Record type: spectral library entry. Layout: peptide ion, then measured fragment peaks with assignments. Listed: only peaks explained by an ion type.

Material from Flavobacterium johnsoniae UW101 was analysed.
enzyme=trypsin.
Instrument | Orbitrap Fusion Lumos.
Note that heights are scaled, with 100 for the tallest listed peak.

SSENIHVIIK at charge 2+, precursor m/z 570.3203
110.070 29 Imm-H
129.101 75 y1-H2O
130.085 52 y1-NH3
147.076 47 a2
147.112 100 y1
157.060 23 b2-H2O
175.070 39 b2
209.139 13 int(HV-CO)
226.081 13 int(EN-H2O)
237.134 22 int(HV)
244.092 22 int(EN)
260.196 56 y2
286.103 32 b3-H2O
350.218 39 int(IHV)
365.192 13 int(NIH)
373.280 41 y3
418.156 18 b4
463.302 31 int(IHVI)
464.261 23 int(NIHV)
472.349 48 y4
474.286 14 y8-H2O²⁺
483.292 14 y8²⁺
494.235 13 int(ENIH)
526.808 24 y9²⁺
561.815 14 precursor-NH3²⁺
609.407 78 y5
640.304 14 a6
668.298 37 b6
722.492 30 y6
767.367 54 b7
836.534 44 y7
880.451 51 b8
965.576 34 y8
993.534 14 b9
Conf.: confident, 99%

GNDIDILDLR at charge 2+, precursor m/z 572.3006
155.044 11 b2-NH3
172.070 11 b2
175.118 17 y1
201.122 32 int(DI-CO)
229.117 8 int(DI)
270.070 9 b3-NH3
271.175 4 y2-NH3
287.097 4 b3
288.202 90 y2
344.142 7 int(DID)
383.154 4 b4-NH3
403.227 5 y3
457.225 7 int(DIDI)
516.311 21 y4
629.394 32 y5
744.420 100 y6
857.504 15 y7
972.528 24 y8
Conf.: confident, 99%